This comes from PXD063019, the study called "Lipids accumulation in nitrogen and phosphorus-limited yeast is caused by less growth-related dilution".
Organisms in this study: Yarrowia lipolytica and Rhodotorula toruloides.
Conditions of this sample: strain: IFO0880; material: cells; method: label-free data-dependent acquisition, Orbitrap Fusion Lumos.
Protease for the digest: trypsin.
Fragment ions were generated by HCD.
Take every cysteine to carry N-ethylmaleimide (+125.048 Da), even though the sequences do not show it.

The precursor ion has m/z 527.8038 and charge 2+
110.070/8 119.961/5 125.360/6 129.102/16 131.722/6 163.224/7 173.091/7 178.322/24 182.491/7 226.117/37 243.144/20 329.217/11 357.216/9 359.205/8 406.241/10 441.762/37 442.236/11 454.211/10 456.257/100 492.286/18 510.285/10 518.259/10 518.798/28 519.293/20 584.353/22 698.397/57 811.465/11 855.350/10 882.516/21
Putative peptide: ATALNKPPSR [high, 99%]
Calculated mass: 1053.5931 Da; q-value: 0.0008
Annotation:
- y3, 359.21
- y4, 456.26
- y5, 584.35
- y6, 698.40
- y7++, 406.24
- y8, 882.52
- y8++, 441.76
- y9++, 492.29
- b2, 173.09
- b4, 357.22
- b3-H2O, 226.12
- a4, 329.22
- p-H2O++, 518.80
- p-NH3++, 519.29
- int(NK), 243.14